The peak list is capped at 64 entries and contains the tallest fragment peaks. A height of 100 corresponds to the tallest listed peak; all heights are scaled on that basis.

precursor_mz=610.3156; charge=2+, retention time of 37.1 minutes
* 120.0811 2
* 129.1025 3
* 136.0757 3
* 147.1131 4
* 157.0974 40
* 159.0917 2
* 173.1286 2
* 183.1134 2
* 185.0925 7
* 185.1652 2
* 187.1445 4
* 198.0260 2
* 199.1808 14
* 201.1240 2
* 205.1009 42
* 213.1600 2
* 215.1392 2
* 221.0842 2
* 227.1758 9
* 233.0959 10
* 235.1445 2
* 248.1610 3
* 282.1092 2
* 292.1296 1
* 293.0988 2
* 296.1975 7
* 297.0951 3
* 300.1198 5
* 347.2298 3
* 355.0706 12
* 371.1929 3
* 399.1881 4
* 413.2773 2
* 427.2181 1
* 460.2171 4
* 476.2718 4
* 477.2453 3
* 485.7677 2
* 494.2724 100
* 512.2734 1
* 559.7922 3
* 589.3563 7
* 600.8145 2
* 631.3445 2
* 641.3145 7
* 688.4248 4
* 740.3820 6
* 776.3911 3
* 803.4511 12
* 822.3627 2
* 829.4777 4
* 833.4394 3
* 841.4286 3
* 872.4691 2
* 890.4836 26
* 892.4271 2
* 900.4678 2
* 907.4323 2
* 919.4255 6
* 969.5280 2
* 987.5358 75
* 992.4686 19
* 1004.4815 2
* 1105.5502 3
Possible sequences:
1. TMPSDVLEVTK	almost certain, 99%
Chemical formula: C52H90N12O19S
Monoisotopic mass: 1218.6166 Da
Error: +0.0 ppm
Bonds covered: 10 of 10
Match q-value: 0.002
Organism: Mus musculus
Precursor neutral mass: 1218.617 Da
Termini: one end was not made by the enzyme
Order taken from the database: none
Fragment assignments:
* 120.0811 2 <unknown>
* 129.1025 3 <y1-H2O+>
* 136.0757 3 <unknown>
* 147.1131 4 <y1+>
* 157.0974 40 <int. PS-CO>
* 159.0917 2 <unknown>
* 173.1286 2 <int. VT-CO>
* 183.1134 2 <int. VT-H2O>
* 185.0925 7 <int. PS>
* 185.1652 2 <int. VL-CO>
* 187.1445 4 <unknown>
* 198.0260 2 <unknown>
* 199.1808 14 <unknown>
* 201.1240 2 <int. VT>
* 205.1009 42 <a2+>
* 213.1600 2 <int. VL>
* 215.1392 2 <unknown>
* 221.0842 2 <unknown>
* 227.1758 9 <unknown>
* 233.0959 10 <b2+>
* 235.1445 2 <unknown>
* 248.1610 3 <y2+>
* 282.1092 2 <int. PSD-H2O>
* 292.1296 1 <unknown>
* 293.0988 2 <unknown>
* 296.1975 7 <unknown>
* 297.0951 3 <unknown>
* 300.1198 5 <int. PSD>
* 347.2298 3 <y3+>
* 355.0706 12 <unknown>
* 371.1929 3 <unknown>
* 399.1881 4 <int. PSDV>
* 413.2773 2 <unknown>
* 427.2181 1 <unknown>
* 460.2171 4 <unknown>
* 476.2718 4 <y4+>
* 477.2453 3 <unknown>
* 485.7677 2 <unknown>
* 494.2724 100 <y9++>
* 512.2734 1 <int. PSDVL>
* 559.7922 3 <y10++>
* 589.3563 7 <y5+>
* 600.8145 2 <unknown>
* 631.3445 2 <unknown>
* 641.3145 7 <int. PSDVLE>
* 688.4248 4 <y6+>
* 740.3820 6 <unknown>
* 776.3911 3 <unknown>
* 803.4511 12 <y7+>
* 822.3627 2 <unknown>
* 829.4777 4 <unknown>
* 833.4394 3 <unknown>
* 841.4286 3 <unknown>
* 872.4691 2 <y8-H2O+>
* 890.4836 26 <y8+>
* 892.4271 2 <unknown>
* 900.4678 2 <unknown>
* 907.4323 2 <unknown>
* 919.4255 6 <unknown>
* 969.5280 2 <y9-H2O+>
* 987.5358 75 <y9+>
* 992.4686 19 <unknown>
* 1004.4815 2 <unknown>
* 1105.5502 3 <unknown>

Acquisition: Sample from Mus musculus. Sample conditions: strain: CM+ leukemia cells (Cbfb+/56M, Mx1-Cre+), mixed C57BL/6;129S background; material: leukemia cells, nuclear lysate; health: acute myeloid leukemia; treatment: vehicle (DMSO); time: 24 h; extract: anti-RUNX1 immunoprecipitation. Enzyme: trypsin. Acquisition: HCD on Orbitrap Fusion Lumos.